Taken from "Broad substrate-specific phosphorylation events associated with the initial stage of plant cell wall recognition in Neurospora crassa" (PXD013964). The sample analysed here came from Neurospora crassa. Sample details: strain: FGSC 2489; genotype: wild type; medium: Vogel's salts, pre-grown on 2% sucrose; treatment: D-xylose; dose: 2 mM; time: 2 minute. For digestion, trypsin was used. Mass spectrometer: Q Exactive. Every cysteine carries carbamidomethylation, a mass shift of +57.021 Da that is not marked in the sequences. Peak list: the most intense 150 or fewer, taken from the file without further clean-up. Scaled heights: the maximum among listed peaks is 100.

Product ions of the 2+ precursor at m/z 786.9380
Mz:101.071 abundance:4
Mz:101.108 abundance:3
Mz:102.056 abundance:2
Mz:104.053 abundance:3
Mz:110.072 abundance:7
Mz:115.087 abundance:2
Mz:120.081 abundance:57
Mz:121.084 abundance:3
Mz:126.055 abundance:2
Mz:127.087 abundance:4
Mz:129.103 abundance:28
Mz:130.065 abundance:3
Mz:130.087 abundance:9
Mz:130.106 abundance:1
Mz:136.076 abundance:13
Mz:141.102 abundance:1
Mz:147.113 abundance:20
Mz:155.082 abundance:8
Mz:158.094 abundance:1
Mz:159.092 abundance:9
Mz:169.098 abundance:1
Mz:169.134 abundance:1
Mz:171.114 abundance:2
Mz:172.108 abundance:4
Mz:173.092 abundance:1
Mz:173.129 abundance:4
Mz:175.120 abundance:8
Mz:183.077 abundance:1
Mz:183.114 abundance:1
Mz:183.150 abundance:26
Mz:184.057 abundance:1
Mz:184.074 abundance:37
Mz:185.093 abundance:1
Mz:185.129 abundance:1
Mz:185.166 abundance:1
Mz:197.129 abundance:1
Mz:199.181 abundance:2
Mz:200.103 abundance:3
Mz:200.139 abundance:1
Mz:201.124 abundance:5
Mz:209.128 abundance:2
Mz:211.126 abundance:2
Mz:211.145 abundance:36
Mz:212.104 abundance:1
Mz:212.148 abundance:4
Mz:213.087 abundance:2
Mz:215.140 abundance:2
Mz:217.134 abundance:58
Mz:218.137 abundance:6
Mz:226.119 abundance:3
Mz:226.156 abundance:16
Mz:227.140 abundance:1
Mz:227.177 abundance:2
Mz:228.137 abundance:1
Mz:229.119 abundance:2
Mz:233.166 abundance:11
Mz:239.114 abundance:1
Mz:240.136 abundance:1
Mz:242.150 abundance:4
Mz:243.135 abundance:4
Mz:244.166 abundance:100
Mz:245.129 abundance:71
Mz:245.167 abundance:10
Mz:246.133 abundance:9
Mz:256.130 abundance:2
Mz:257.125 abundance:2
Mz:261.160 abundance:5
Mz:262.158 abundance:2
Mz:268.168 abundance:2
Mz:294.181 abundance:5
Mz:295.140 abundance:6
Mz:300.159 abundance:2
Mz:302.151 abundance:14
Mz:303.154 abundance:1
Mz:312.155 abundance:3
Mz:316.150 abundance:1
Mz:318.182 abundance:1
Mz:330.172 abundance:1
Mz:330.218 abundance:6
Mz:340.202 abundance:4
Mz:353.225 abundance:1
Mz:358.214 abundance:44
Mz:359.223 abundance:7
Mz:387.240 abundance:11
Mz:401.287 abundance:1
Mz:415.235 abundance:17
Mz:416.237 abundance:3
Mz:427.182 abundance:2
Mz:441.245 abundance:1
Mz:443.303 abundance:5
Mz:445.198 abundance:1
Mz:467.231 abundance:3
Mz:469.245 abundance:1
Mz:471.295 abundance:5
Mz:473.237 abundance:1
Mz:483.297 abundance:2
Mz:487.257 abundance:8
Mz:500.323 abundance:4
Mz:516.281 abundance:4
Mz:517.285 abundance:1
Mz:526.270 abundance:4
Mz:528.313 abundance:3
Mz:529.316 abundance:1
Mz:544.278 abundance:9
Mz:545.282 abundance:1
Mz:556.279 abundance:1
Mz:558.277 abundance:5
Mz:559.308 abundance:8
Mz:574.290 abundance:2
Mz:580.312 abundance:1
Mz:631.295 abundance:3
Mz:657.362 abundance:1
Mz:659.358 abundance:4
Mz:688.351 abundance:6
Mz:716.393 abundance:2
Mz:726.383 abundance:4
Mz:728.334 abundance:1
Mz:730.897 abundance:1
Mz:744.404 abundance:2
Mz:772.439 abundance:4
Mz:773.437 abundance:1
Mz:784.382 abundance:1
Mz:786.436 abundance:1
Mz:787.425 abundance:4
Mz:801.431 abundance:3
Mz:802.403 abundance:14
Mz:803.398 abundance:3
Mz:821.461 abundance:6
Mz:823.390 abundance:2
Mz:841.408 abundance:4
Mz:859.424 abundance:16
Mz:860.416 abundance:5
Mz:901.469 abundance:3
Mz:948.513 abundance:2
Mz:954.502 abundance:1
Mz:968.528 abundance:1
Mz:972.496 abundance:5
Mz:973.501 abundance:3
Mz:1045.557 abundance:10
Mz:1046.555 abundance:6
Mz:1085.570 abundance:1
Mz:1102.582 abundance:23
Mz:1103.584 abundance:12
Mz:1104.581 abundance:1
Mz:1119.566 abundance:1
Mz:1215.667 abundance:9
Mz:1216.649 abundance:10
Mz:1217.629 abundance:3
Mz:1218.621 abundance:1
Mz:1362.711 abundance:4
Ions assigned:
- imm(K), 101.11
- imm(E), 102.06
- imm(F), 120.08
- imm(F) isotope, 121.08
- GP-CO internal, 127.09
- y1-H2O, 129.10
- y1-NH3, 130.09
- y1-H2O isotope, 130.11
- y1, 147.11
- GP internal, 155.08
- IG internal, 171.11
- SL-CO internal, 173.13
- SL-H2O internal, 183.11
- a2, 183.15
- DP-CO internal, 185.09
- SL internal, 201.12
- b2, 211.15
- b2 isotope, 212.15
- DP internal, 213.09
- LE-CO internal, 215.14
- PF-CO internal, 217.13
- PF-CO internal isotope, 218.14
- y2-H2O, 226.16
- y2-NH3, 227.14
- LD internal, 229.12
- FI-CO internal, 233.17
- LE internal, 243.14
- y2, 244.17
- PF internal, 245.13
- y2 isotope, 245.17
- PF internal isotope, 246.13
- FI internal, 261.16
- IGP internal, 268.17
- GPF internal, 302.15
- GPF internal isotope, 303.15
- SLD internal, 316.15
- FIG internal, 318.18
- a3, 330.22
- b3-H2O, 340.20
- b3, 358.21
- PFIG internal, 415.24
- PFIG internal isotope, 416.24
- a4, 443.30
- b4, 471.30
- PFLE internal, 487.26
- a5, 500.32
- b5, 528.31
- b5 isotope, 529.32
- y5, 559.31
- PFLES internal, 574.29
- PFIGPF internal, 659.36
- y6, 688.35
- b7, 772.44
- b7 isotope, 773.44
- y7, 801.43
- y8, 948.51
- y9, 1045.56
- y9 isotope, 1046.56
- y10-NH3, 1085.57
- y10, 1102.58
- y10 isotope, 1103.58
- y10 2nd isotope, 1104.58
- y11, 1215.67
- y12, 1362.71
Suggested sequence: IPFIGPFLESLDPK
ID confidence: firm
Also possible: none found
Molecular formula: C77H117N15O20; Mass error: +1.0 ppm; Intensity explained: 70%; Cleavages seen: 10 of 13; From protein: sterol 22-desaturase (NCU05278, Q7S8K7); Protein positions: 71-84; Species: Neurospora crassa; Order taken from the database: I1-P2, S10-D12